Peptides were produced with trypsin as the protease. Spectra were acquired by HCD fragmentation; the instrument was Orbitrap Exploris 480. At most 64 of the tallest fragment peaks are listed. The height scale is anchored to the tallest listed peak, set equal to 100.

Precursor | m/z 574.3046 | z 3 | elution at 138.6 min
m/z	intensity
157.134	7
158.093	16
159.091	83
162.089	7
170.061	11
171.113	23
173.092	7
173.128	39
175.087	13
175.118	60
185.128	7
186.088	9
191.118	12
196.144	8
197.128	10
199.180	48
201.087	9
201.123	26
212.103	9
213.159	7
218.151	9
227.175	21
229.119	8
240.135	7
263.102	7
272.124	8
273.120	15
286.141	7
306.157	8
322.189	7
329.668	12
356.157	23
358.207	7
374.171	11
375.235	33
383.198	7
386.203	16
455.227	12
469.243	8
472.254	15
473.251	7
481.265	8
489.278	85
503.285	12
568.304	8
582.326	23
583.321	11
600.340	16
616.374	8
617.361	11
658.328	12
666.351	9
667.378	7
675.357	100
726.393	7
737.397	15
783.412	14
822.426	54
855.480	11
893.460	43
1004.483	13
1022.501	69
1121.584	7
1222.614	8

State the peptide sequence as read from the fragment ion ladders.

The precursor at m/z 574.3046, charge 3+, has a neutral mass of 1719.892 Da.

y series read C-terminus first; origin at water plus a proton (19.018):
y1 175.118: +156.100 = R
y3 375.235: +200.117 = possibly L/I + S, or T + V
y4 489.278: +114.043 = N
y5 675.357: +186.079 = W
y6 822.426: +147.069 = F
y7 893.460: +71.034 = A
y8 1022.501: +129.041 = E
y9 1121.584: +99.083 = V
y10 1222.614: +101.030 = T
Spacing between the final y ion and MH+: 498.29 = a gap that this step does not resolve

b ladder, starting at 1.007 for a proton, read from the N-terminus:
b2 227.175: +226.168 = maybe L/I + L/I
b ion 600.340: +373.165 = a gap that this step does not resolve

Across the two ladders, b 227.175 to the complement of y 1222.614: 272.12 = a gap that this step does not resolve

Putting the steps together: [gap 226.168][gap 272.12]TVEAFWN[gap 200.117]R. This is not a full sequence.

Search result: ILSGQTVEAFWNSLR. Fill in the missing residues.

IL accounts for the 226.168 gap (calc. 226.168).
SGQ accounts for the 272.12 gap (calc. 272.112).
SL accounts for the 200.117 gap (calc. 200.116).
Whole peptide: calculated 1719.894 Da, measured 1719.892.

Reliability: very high, 99%
Ions assigned:
ion	m/z
y1-NH3	158.093
imm W	159.091
internal-EA-CO	173.092
internal-LS-CO	173.128
y1	175.118
internal-GQ	186.088
a2	199.180
internal-EA	201.087
internal-LS	201.123
b2	227.175
internal-VE	229.119
internal-SGQ	273.120
y5-NH3++	329.668
y3-NH3	358.207
y3	375.235
internal-LSGQ	386.203
y4-NH3	472.254
y4	489.278
precursor-H2O+++	568.304
b6-H2O	582.326
b6	600.340
y5-NH3	658.328
y5	675.357
y6	822.426
y7	893.460
y8-H2O	1004.483
y8	1022.501
y9	1121.584
y10	1222.614